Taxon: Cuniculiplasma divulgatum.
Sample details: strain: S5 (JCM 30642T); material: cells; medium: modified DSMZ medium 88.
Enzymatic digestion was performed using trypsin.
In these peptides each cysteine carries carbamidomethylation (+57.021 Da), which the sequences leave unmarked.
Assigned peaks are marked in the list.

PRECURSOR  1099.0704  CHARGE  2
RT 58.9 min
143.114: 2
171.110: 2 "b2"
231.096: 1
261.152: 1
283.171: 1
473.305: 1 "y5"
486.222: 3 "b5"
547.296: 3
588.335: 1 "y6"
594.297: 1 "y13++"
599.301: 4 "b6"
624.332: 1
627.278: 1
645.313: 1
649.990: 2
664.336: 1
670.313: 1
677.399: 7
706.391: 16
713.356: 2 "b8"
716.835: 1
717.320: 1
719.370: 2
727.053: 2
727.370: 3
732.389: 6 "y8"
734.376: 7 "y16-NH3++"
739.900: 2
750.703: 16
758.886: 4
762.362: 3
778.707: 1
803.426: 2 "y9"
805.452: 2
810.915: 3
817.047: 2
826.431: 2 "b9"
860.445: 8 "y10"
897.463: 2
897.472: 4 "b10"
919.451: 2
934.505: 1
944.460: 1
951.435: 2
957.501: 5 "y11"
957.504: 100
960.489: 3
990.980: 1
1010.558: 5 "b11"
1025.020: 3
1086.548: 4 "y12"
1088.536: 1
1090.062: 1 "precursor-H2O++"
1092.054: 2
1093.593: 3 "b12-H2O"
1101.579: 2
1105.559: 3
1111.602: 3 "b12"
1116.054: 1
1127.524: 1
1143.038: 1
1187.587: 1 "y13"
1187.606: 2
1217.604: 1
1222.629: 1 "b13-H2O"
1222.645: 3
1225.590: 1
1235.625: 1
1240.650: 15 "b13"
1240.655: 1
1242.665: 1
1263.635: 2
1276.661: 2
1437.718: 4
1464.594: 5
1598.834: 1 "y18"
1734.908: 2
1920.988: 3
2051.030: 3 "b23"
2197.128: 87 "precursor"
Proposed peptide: VAEGEIGGLALTEPGAGSDAAAIK
Assignment confidence: 99%
Modifications: none; Monoisotopic mass: 2196.1274 Da; Share of listed intensity explained: 43%; Bond coverage: 15 of 23; Residues whose order the peaks leave open: V1-A2, E3-E5, G17-S18, A20-I23